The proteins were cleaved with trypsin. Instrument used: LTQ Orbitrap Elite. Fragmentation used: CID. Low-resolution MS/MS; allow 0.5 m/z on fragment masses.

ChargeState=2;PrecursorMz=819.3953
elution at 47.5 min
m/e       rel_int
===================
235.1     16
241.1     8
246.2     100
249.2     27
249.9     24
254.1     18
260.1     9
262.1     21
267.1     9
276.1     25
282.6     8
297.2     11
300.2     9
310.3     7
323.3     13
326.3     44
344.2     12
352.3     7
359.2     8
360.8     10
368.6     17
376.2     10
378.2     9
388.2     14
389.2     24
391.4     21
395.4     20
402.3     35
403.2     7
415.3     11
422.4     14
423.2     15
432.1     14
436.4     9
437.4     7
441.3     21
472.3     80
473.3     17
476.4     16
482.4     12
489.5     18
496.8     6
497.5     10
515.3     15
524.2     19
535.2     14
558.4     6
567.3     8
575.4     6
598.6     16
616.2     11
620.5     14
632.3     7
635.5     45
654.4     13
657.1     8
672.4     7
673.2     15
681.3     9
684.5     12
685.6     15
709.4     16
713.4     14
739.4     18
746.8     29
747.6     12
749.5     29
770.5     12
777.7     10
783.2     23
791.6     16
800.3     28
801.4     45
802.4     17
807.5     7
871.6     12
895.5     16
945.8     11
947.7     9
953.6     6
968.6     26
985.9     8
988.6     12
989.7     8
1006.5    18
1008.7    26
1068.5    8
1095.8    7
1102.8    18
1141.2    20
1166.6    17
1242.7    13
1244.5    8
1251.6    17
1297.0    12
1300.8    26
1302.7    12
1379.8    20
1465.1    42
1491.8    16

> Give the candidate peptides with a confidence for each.
1) M[+15.9949]TFFSHWVNPEVK	99%

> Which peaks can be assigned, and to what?
246.2 [y2]; 472.3 [y4]; 685.6 [y6]; 871.6 [y7]; 436.4 [y7(2+)]; 1008.7 [y8]; 1095.8 [y9]; 1242.7 [y10]; 249.2 [b2]; 953.6 [b7]; 1166.6 [b9]; 632.3 [b10(2+)]; 1491.8 [b12]; 378.2 [b3-18]; 515.3 [a4]; 473.3 [y4 13C]

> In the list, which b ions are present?
b2, b7, b9, b10 and b12.